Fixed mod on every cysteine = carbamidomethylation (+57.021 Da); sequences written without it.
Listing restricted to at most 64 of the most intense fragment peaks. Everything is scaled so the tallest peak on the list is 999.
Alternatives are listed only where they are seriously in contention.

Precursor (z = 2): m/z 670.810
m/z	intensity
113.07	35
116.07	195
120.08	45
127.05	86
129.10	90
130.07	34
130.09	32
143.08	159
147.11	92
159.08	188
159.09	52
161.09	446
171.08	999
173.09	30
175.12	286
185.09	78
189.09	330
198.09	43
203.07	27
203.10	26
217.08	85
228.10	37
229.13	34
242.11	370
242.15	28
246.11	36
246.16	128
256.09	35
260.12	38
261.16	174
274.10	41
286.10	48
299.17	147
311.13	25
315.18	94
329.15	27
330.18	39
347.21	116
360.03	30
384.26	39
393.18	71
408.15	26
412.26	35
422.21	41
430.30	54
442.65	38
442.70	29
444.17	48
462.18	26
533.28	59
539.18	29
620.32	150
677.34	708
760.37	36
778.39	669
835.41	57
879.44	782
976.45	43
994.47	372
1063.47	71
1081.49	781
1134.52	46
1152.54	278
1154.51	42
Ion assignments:
ion	m/z
y_1 +R	175.12
y_2 +A	246.16
y_3 +T	347.21
y_4 +W	533.28
y_5 +S	620.32
y_6 +G	677.34
y_7 +T	778.39
y_8 +T	879.44
y_9 +D	994.47
y_10 +S	1081.49
y_11 +A	1152.54
b_2 +TS	189.09
b_3 +A	260.12
b_5 +SD	462.18
y_2-NH3	229.13
y_3-NH3	330.18
y_7-H2O	760.37
y_9-H2O	976.45
y_11-H2O	1134.52
b_2-H2O	171.08
b_3-H2O	242.11
b_4-H2O	329.15
b_5-H2O	444.17
a_2	161.09
int(SA)	159.08
int(TA)	173.09
int(TT-H2O)	185.09
int(SD)	203.07
int(TT)	203.10
int(DT)	217.08
int(SAS-H2O)	228.10
int(SAS)	246.11
int(ASD-H2O)	256.09
int(ASD)	274.10
imm. W	159.09
Possible sequences:
1) TSASDTTGSWTAR | 99%
Mods: none
Chemical formula: C54H85N17O23
Backbone bonds with an ion: 11 of 12
Precursor neutral mass: 1339.605 Da
Order not shown by the fragments: T1-S2

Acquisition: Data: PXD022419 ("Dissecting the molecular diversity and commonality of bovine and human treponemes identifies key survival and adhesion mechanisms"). Sample details: material: cell pellet. Cleavage enzyme: trypsin. The experiment used Q Exactive as its mass spectrometer.